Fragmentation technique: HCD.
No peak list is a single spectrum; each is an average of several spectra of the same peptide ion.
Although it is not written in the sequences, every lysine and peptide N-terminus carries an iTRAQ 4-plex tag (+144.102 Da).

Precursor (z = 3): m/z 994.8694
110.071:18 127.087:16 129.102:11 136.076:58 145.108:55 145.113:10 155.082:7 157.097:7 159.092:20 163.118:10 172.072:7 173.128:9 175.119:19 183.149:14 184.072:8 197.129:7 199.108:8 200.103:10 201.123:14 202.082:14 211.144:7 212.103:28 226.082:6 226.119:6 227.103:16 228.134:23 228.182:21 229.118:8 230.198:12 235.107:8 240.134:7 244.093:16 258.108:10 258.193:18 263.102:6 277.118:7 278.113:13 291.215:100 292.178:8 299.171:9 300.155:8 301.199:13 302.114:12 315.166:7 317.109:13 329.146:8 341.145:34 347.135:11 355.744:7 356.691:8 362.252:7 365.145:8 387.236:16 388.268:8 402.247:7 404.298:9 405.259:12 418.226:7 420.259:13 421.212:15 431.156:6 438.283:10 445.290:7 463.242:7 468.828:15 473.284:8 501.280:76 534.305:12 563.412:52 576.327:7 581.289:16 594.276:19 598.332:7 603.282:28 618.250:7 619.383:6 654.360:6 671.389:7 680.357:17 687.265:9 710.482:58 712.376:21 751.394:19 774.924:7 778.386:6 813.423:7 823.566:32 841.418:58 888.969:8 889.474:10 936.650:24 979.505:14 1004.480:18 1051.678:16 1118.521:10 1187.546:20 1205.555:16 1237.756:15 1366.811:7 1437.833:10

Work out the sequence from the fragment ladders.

Precursor: m/z 994.8694; charge: 3+; neutral mass: 2981.586 Da.

y ions, from the C-terminus, starting at water plus a proton (19.018):
y1 291.215: +272.197 = K(+144.10)
y2 563.412: +272.197 = K(+144.10)
y3 710.482: +147.070 = F
y4 823.566: +113.084 = L/I
y5 936.650: +113.084 = L/I
y6 1051.678: +115.028 = D
y7 1237.756: +186.078 = W
y9 1437.833: +200.077 = a gap (could be A + E, or C + P, in either order)
Whole peptide (MH+) minus the last y ion: 1544.76 = residues not identified by this step

For the b series, read from the N-terminus and start from a proton (1.007):
b1 258.193: +257.186 = L/I with the terminal +144.10
b2 387.236: +129.043 = E
b3 501.280: +114.044 = N
b4 598.332: +97.052 = P
b5 712.376: +114.044 = N
b6 841.418: +129.042 = E
b7 1004.480: +163.062 = Y
b8 1118.521: +114.041 = N
b9 1205.555: +87.034 = S

Joining the ladders at b 1205.555 and y 1437.833: 340.21 = residues not identified by this step

Putting the steps together: LENPNEYNS[340.21][200.077]WDLLFKK. This is not a full sequence. L stands for leucine or isoleucine, which have the same mass.

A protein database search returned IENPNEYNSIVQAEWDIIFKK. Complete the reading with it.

340.21: IVQ, 340.211 by calculation
200.077: AE, 200.080 by calculation
Total: 2981.586 Da calculated, 2981.586 Da from the precursor.

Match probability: 99%
Ion assignments:
136.076 → imm(Y)
145.108 → intact tag
159.092 → imm(W)
173.128 → SI-CO internal
184.072 → NS-H2O internal
200.103 → QA internal
201.123 → SI internal
202.082 → NS internal
212.103 → NP internal
226.082 → EN-H2O internal
228.134 → VQ internal
229.118 → DI internal
230.198 → a1+
244.093 → EN internal
258.193 → b1+
278.113 → YN internal
291.215 → y1+
299.171 → VQA internal
302.114 → WD internal
315.166 → NSI internal
329.146 → QAE internal
341.145 → ENP internal
347.135 → YNS-H2O internal
355.744 → y3++
365.145 → YNS internal
387.236 → b2+
431.156 → EWD internal
468.828 → y5++
473.284 → a3+
501.280 → b3+
563.412 → y2+
598.332 → b4+
618.250 → PNEYN internal
619.383 → y7++
710.482 → y3+
712.376 → b5+
813.423 → a6+
823.566 → y4+
841.418 → b6+
936.650 → y5+
1004.480 → b7+
1051.678 → y6+
1118.521 → b8+
1187.546 → b9-H2O+
1205.555 → b9+
1237.756 → y7+
1437.833 → y9+